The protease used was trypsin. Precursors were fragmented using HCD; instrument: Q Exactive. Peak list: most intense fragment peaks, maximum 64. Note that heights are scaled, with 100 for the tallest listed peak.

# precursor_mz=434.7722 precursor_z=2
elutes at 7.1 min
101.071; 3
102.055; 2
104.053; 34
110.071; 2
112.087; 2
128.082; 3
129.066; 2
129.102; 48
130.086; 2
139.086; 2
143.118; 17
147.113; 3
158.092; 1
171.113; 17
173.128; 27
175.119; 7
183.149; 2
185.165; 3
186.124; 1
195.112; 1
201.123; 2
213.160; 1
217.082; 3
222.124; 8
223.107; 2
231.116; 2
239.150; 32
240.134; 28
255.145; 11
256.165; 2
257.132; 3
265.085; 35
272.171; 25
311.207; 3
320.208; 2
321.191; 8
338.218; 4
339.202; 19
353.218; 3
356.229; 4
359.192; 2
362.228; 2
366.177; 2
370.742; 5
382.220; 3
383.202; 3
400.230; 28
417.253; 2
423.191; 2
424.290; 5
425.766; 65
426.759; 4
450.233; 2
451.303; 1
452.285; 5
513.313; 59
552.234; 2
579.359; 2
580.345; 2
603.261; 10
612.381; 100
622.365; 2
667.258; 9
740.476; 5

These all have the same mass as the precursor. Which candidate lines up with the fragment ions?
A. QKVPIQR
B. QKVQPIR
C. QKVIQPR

C
How many b and y ions does each candidate match? 6 for A, 6 for B and 8 for C.

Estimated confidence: high, 99%
Peak identities: y(5) at 612.381 | prec-18^2 at 425.766 | y(4) at 513.313 | b(2)-18 at 239.150 | b(2)-17 at 240.134 | y(3) at 400.230 | y(2) at 272.171 | b(3)-17 at 339.202 | y(2)-17 at 255.145 | y(1) at 175.119 | b(4)-17 at 452.285 | y(6) at 740.476 | y(6)^2 at 370.742 | b(3)-18 at 338.218 | b(3) at 356.229 | y(3)-17 at 383.202 | int. VI-28 at 185.165 | a(1) at 101.071 | y(3)-18 at 382.220 | b(5)-18 at 579.359 | b(5)-17 at 580.345 | R-17 immonium at 112.087 | y(6)-17^2 at 362.228 | int. VI at 213.160 | b(4)-18 at 451.303 | y(1)-17 at 158.092